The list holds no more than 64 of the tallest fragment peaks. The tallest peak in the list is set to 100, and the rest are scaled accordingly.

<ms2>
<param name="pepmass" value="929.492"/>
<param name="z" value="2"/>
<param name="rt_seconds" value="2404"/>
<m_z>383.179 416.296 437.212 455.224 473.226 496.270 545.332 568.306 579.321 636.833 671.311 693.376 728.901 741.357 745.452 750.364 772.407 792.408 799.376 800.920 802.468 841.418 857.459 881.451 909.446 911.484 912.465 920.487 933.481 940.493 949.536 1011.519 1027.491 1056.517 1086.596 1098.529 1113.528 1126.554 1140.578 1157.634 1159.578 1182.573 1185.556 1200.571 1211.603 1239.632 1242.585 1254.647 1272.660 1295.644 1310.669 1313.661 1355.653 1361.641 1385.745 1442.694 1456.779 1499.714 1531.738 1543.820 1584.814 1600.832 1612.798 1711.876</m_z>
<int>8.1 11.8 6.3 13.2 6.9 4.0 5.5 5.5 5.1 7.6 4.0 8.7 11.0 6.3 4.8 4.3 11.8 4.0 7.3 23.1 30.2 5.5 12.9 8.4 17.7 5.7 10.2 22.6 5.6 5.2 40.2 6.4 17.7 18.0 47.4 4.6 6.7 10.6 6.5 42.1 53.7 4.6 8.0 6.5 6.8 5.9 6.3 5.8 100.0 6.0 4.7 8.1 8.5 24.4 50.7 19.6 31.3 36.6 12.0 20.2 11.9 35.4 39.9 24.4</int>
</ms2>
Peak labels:
internal IDAH 437.212
b10++ 455.224
y5+ 545.332
b7-H2O+ 568.306
y11++ 579.321
y12++ 636.833
y13++ 693.376
y14++ 728.901
b16-H2O++ 741.357
y7+ 745.452
b16++ 750.364
y15++ 772.407
y16-NH3++ 792.408
y16++ 800.920
y8+ 802.468
y17++ 857.459
a10+ 881.451
b10+ 909.446
parent-H2O++ 920.487
y9+ 949.536
b11+ 1056.517
y10+ 1086.596
b12+ 1113.528
y11+ 1157.634
b13-H2O+ 1182.573
b13+ 1200.571
y12-H2O+ 1254.647
y12+ 1272.660
b14-H2O+ 1295.644
b14+ 1313.661
y13+ 1385.745
b15+ 1442.694
y14+ 1456.779
b16+ 1499.714
y15+ 1543.820
a17+ 1584.814
y16+ 1600.832
b17+ 1612.798
b18+ 1711.876
Suggested sequence: GSLGSAIDAHFGSLEGLVK (almost certain)
Modified residues: none | Monoisotopic mass: 1856.9632 Da | Bond coverage: 17 of 18 | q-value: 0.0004 | Residues whose order the peaks leave open: G1-S2

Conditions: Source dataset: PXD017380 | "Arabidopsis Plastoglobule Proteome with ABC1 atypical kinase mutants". organism=Arabidopsis thaliana. Experimental condition: strain: Col-0; time: 2.5 weeks growth; medium: soil, 16 hour photoperiod. Peptides were generated by digestion with trypsin. The spectra were recorded on Q Exactive.